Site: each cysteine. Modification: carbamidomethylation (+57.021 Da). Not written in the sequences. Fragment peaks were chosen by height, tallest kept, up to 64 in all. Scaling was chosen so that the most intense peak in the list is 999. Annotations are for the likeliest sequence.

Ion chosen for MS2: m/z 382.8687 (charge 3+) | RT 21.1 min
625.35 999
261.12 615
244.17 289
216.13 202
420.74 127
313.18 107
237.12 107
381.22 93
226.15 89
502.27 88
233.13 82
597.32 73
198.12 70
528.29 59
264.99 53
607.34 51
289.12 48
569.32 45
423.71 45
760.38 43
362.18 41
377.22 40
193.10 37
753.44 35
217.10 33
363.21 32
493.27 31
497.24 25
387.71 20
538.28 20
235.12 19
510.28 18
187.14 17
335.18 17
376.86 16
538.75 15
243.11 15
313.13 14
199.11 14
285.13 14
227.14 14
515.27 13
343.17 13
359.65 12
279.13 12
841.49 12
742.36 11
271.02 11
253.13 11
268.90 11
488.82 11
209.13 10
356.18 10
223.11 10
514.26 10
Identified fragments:
y2 244.17
y3 381.22
y4 528.29
y5 625.35
y5++ 313.18
y6 753.44
y6++ 377.22
y7++ 420.74
y8++ 502.27
y8+++ 335.18
y2-H2O 226.15
y2-NH3 227.14
y3-H2O 363.21
y4-H2O 510.28
y8-H2O++ 493.27
b2-H2O 289.12
a2 279.13
precursor-H2O+++ 376.86
internal SK-H2O 198.12
internal SK 216.13
internal HP 235.12
internal FH 285.13
Peptide call: (ac)-TYSKPFHPK - 0.99
Modified residues: acetylation on the N-terminus
Calculated monoisotopic mass: 1145.5869 Da
Precursor mass error: -2.3 ppm
Cleavages seen: 7 of 8
Protein match: Interleukin-8 (CXCL8, P10145)
Precursor neutral mass: 1145.584 Da
Residues the ladder does not order: P8-K9

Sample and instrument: Origin (species): Homo sapiens. Experimental condition: material: exosomes (extracellular vesicles) from AML blasts; clinical group: acute myeloid leukemia; method: LC-MS/MS, Q Exactive. Digestion protease: trypsin. Fragmentation type: HCD.